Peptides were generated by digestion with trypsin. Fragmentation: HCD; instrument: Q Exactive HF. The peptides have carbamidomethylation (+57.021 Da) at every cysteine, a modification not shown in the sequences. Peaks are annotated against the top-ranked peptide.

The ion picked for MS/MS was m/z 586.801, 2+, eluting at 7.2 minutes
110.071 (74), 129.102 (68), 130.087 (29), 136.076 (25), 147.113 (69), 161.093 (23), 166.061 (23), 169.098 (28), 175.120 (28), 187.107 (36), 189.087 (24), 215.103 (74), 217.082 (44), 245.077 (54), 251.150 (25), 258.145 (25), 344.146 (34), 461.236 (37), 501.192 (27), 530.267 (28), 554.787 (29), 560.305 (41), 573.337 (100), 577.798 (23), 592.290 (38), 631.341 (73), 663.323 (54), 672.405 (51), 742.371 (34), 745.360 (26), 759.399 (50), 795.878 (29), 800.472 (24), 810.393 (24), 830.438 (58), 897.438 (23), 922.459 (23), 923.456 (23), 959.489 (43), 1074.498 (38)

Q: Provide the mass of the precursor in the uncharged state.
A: 1171.587 Da; that is (m/z − 1.00728) times 2.

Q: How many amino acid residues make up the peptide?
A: Peptide length = 11 residues.

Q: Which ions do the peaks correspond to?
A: [(129.102, "y1-H2O"), (130.087, "y1-NH3"), (147.113, "y1"), (217.082, "a2"), (245.077, "b2"), (258.145, "y2-NH3"), (501.192, "b4"), (573.337, "y6"), (577.798, "precursor-H2O++"), (672.405, "y7"), (800.472, "y8")]

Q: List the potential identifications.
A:
#1 DEQQVGAAVQK [99%]
Further peaks fit a co-eluting peptide: VDEAQAVQDAK/2 at m/z 587.29, with b2 215.103, b3 344.146, y4 461.236, y5 560.305, y6 631.341, y7 759.399, y8 830.438